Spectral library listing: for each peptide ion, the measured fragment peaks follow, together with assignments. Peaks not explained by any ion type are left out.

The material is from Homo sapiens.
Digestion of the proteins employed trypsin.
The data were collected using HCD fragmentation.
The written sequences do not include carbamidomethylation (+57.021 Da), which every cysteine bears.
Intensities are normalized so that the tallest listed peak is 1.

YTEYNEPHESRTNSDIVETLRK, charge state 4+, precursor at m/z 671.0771
102.055  0.06 (imm(E))
129.102  0.33 (y1-H2O)
130.086  0.06 (y1-NH3)
136.076  1.00 (imm(Y))
147.112  0.15 (y1)
203.103  0.05 (TE-CO internal)
231.098  0.07 (TE internal)
237.123  0.40 (a2)
244.093  0.04 (NE internal)
247.106  0.12 (b2-H2O)
265.117  0.19 (b2)
278.114  0.06 (YN internal)
376.151  0.06 (b3-H2O)
389.147  0.05 (EYN-H2O internal)
407.157  0.06 (EYN internal)
517.348  0.10 (y4)
595.651  0.04 (y15^3+)
627.996  0.23 (y16^3+)
638.342  0.08 (y11^2+)
646.393  0.12 (y5)
666.577  0.05 (precursor-H2O^4+)
666.831  0.07 (precursor-NH3^4+)
709.025  0.12 (y18^3+)
745.458  0.07 (y6)
759.917  0.09 (y13^2+)
763.384  0.20 (y19^3+)
806.394  0.41 (y20^3+)
824.436  0.07 (y14^2+)
840.078  0.29 (y21^3+)
858.544  0.06 (y7)
932.979  0.06 (y16-NH3^2+)
941.494  0.45 (y16^2+)
1006.013  0.05 (y17^2+)
1063.036  0.08 (y18^2+)
1144.559  0.06 (y19^2+)
How sure: 99%

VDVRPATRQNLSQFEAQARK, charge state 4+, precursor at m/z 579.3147
101.071  0.18 (imm(Q))
102.055  0.20 (imm(E))
120.081  0.71 (imm(F))
129.102  1.00 (y1-H2O)
130.086  0.40 (y1-NH3)
147.113  0.61 (y1)
287.176  0.16 (y5^2+)
374.252  0.13 (y3)
502.310  0.29 (y4)
525.789  0.20 (y18^4+)
526.040  0.25 (y18^4+ iso1)
567.326  0.17 (b5)
569.308  0.22 (b10^2+)
625.851  0.16 (b11^2+)
660.364  0.22 (b12-H2O^2+)
669.368  0.30 (b12^2+)
702.389  0.32 (y6)
733.396  0.67 (b13^2+)
806.930  0.32 (b14^2+)
849.455  0.21 (y7)
871.449  0.20 (b15^2+)
How sure: 99%

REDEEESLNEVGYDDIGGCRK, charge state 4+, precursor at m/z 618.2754
102.055  0.32 (imm(E))
129.102  0.17 (y1-H2O)
130.086  0.10 (y1-NH3)
136.076  0.28 (imm(Y))
147.113  0.14 (y1)
173.128  0.12 (SL-CO internal)
183.113  0.07 (SL-H2O internal)
193.097  0.15 (GY-CO internal)
201.123  0.13 (SL internal)
216.097  0.12 (NE-CO internal)
221.092  0.07 (GY internal)
226.081  0.09 (NE-H2O internal)
228.133  0.08 (LN internal)
244.092  0.31 (NE internal)
336.119  0.06 (GYD internal)
343.160  0.11 (NEV internal)
345.688  0.07 (y6^2+)
401.177  0.14 (b3)
403.202  0.08 (y7^2+)
429.166  0.11 (b7-H2O^2+)
438.173  0.06 (b7^2+)
451.144  0.10 (GYDD internal)
460.715  0.12 (y8^2+)
520.266  0.09 (y4)
530.219  0.27 (b4)
542.246  0.12 (y9^2+)
570.757  1.00 (y10^2+)
577.287  0.45 (y5)
616.258  0.11 (b10^2+)
620.292  0.59 (y11^2+)
631.266  0.07 (a5)
659.262  0.42 (b5)
675.809  0.13 (y12-H2O^2+)
684.814  0.21 (y12^2+)
690.372  0.24 (y6)
733.321  0.16 (y13-NH3^2+)
741.834  0.38 (y13^2+)
788.302  0.44 (b6)
805.398  0.18 (y7)
833.382  0.06 (y15-NH3^2+)
841.889  0.06 (y15^2+)
847.338  0.08 (a7)
857.325  0.49 (b7-H2O)
875.336  0.59 (b7)
920.423  0.20 (y8)
960.426  0.08 (a8)
970.408  0.06 (b8-H2O)
988.420  0.17 (b8)
1083.492  0.07 (y9)
1102.468  0.08 (b9)
1140.510  0.34 (y10)
1231.514  0.08 (b10)
1239.579  0.08 (y11)
How sure: 99%

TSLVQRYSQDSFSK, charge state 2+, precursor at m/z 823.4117
101.071  0.12 (imm(Q))
120.081  0.42 (imm(F))
129.102  0.84 (y1-H2O)
130.086  0.31 (y1-NH3)
136.076  0.26 (imm(Y))
147.113  0.64 (y1)
189.087  0.18 (b2)
216.134  0.24 (y2-H2O)
234.144  1.00 (y2)
284.161  0.29 (b3-H2O)
302.171  0.22 (b3)
381.214  0.26 (y3)
401.241  0.09 (b4)
468.245  0.83 (y4)
583.270  0.16 (y5)
589.793  0.09 (b10^2+)
624.303  0.18 (b11-H2O^2+)
633.299  0.14 (b11^2+)
672.830  0.12 (y11^2+)
729.369  0.11 (y12^2+)
729.873  0.14 (y12^2+ iso1)
814.405  0.59 (precursor-H2O^2+)
935.492  0.11 (b8)
961.428  0.15 (y8)
1063.557  0.12 (b9)
1117.515  0.14 (y9)
1178.577  0.88 (b10)
1228.562  0.11 (y10-NH3)
1247.586  0.13 (b11-H2O)
1265.607  0.37 (b11)
1412.676  0.53 (b12)
1499.700  0.25 (b13)
How sure: 99%

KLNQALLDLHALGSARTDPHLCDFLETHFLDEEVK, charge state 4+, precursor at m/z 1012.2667
110.071  0.12 (imm(H))
129.102  0.26 (y1-H2O)
130.086  0.05 (y1-NH3)
147.113  0.10 (y1)
235.119  0.13 (PH internal)
243.108  0.05 (NQ internal)
246.181  0.13 (y2)
314.145  0.05 (NQA internal)
427.228  0.04 (LNQA internal)
504.266  0.12 (y4)
555.324  0.04 (b5)
573.835  0.06 (b10^2+)
609.353  0.06 (b11^2+)
619.293  0.05 (y5)
623.258  0.06 (PHLCD internal)
640.021  0.03 (b18^3+)
668.409  0.04 (b6)
718.057  0.04 (b20^3+)
732.377  0.05 (y6)
781.494  0.03 (b7)
847.435  0.05 (b23^3+)
879.445  0.08 (y7)
947.949  0.06 (y15^2+)
951.014  0.10 (b18-NH3^2+)
959.527  1.00 (b18^2+)
1008.017  0.08 (precursor-NH3^4+)
1008.264  0.12 (precursor-NH3^4+ iso1)
1008.514  0.15 (precursor-NH3^4+ iso2)
1009.601  0.05 (b9)
1016.496  0.08 (y8)
1050.854  0.04 (y27^3+)
1056.007  0.04 (y17-H2O^2+)
1056.507  0.07 (y17-H2O^2+ iso1)
1065.004  0.55 (y17^2+)
1076.583  0.03 (b20^2+)
1117.552  0.07 (y9)
1164.577  0.03 (y30^3+)
1181.599  0.03 (b31^3+)
1246.595  0.07 (y10)
1267.628  0.03 (b33^3+)
1506.743  0.05 (y12)
How sure: 99%